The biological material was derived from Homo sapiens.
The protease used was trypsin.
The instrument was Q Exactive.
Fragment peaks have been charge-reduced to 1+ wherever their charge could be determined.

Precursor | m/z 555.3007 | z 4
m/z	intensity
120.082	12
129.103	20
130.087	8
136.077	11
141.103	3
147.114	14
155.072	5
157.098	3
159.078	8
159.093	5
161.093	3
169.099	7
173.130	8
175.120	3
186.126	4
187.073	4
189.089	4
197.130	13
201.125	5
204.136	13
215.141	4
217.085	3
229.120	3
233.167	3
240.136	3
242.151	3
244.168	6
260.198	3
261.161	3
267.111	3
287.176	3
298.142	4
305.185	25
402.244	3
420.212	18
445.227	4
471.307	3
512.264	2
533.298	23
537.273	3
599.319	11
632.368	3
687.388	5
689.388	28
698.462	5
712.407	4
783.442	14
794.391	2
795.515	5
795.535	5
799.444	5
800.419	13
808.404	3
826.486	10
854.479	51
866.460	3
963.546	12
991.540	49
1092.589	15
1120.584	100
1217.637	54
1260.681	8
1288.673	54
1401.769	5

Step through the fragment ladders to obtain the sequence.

Precursor m/z 555.3007 at 4+ works out to 2217.174 Da neutral mass.

y ions in order from the C-terminus, measured from water plus a proton (19.018):
y1 147.114: +128.096 = K
y2 204.136: +57.022 = G
y3 305.185: +101.049 = T
y4 420.212: +115.027 = D
y5 533.298: +113.086 = L/I
y6 632.368: +99.070 = V
y7 689.388: +57.020 = G
Mass difference, last y ion to MH+: 1528.79 = a gap that this step does not resolve

b ladder, read from the N-terminal end, beginning with a proton (1.007):
b 599.319: +598.312 = a gap that this step does not resolve
b 712.407: +113.088 = L/I
b 783.442: +71.035 = A
b 854.479: +71.037 = A
b 991.540: +137.061 = H
b 1120.584: +129.044 = E
b 1217.637: +97.053 = P
b 1288.673: +71.036 = A
b 1401.769: +113.096 = L/I

Given the precursor mass, the b ion at 1401.769 and the y ion at 689.388 break bonds that are 128.03 apart: Q

So far the sequence reads [gap 598.312]LAAHEPALQGVLDTGK, with masses in place of the unread parts. Each L may be isoleucine.

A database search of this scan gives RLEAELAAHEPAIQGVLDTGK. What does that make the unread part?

RLEAE accounts for the 598.312 gap (calc. 598.307).
Peptide mass: 2217.175 Da (calculated).

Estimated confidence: very strong, 99%
Assignments:
129.10,y1-H2O
130.09,y1-NH3
141.10,int PA-CO
147.11,y1
157.10,int GV
159.08,int TG
169.10,int PA
186.13,y2-H2O
189.09,int DT-CO
201.13,int LD-CO
204.14,y2
217.09,int DT
229.12,int LD
242.15,int IQ
267.11,int HE
287.18,y3-H2O
298.14,int EPA
305.19,y3
420.21,y4
533.30,y5
599.32,b5
632.37,y6
689.39,y7
712.41,b6
783.44,b7
799.44,y8-H2O
800.42,y8-NH3
826.49,a8
854.48,b8
866.46,y17-NH3^2
963.55,a9
991.54,b9
1092.59,a10
1120.58,b10
1217.64,b11
1260.68,a12
1288.67,b12
1401.77,b13